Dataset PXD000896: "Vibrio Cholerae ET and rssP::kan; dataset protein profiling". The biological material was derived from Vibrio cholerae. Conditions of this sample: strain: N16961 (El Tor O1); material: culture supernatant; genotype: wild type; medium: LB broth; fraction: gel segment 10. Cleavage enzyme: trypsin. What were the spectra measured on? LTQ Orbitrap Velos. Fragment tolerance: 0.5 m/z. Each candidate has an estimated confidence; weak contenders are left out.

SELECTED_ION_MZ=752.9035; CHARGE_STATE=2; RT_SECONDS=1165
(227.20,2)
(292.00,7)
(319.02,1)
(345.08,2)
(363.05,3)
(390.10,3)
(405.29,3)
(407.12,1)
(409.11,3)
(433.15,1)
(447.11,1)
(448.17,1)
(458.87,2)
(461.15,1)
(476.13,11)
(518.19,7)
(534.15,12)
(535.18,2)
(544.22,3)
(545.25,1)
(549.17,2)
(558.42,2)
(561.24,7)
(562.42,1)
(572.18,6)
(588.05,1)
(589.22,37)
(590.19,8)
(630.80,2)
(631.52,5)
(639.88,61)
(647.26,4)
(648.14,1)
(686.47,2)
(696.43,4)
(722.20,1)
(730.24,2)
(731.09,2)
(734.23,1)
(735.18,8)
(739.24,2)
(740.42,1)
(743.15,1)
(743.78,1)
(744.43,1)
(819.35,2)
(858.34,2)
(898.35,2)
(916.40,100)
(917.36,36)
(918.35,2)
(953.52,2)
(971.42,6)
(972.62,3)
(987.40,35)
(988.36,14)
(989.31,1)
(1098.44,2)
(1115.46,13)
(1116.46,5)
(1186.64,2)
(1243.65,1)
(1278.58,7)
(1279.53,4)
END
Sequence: ILYQAPATLSQGDK
Conf.: 0.99
Alternatives: -
Formula: C67H109N17O22
Theoretical neutral mass: 1503.7933 Da
Mass error: -0.6 ppm
Intensity explained: 81%
Cleavages seen: 7 of 13
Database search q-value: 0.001
Order taken from the database: P6-T8, S10-K14
What each peak is:
- b3+, 390.10
- b4+, 518.19
- y5+, 534.15
- y5+ isotope, 535.18
- y11++, 558.42
- a5+, 561.24
- b5-NH3+, 572.18
- b5+, 589.22
- b5+ isotope, 590.19
- y12++, 639.88
- y6+, 647.26
- y6+ isotope, 648.14
- y13++, 696.43
- y9+, 916.40
- y9+ isotope, 917.36
- b9+, 971.42
- b9+ isotope, 972.62
- y10+, 987.40
- y10+ isotope, 988.36
- y11-NH3+, 1098.44
- y11+, 1115.46
- y11+ isotope, 1116.46
- y12+, 1278.58
- y12+ isotope, 1279.53